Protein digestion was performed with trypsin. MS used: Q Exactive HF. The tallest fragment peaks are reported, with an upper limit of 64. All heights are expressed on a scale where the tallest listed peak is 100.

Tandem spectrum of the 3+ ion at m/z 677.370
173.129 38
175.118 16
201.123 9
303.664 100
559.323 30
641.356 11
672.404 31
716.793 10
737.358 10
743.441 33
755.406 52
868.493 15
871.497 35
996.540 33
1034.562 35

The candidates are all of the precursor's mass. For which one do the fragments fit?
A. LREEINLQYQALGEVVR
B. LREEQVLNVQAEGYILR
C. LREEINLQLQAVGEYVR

The peptide is LREEINLQYQALGEVVR (A). Totals of matched b and y ions: 10 for A, 3 for B and 6 for C.

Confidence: near certain, 99%
Labelled peaks: 175.118 y1; 559.323 y5; 641.356 b5; 672.404 y6; 743.441 y7; 755.406 b6; 868.493 b7; 871.497 y8; 996.540 b8; 1034.562 y9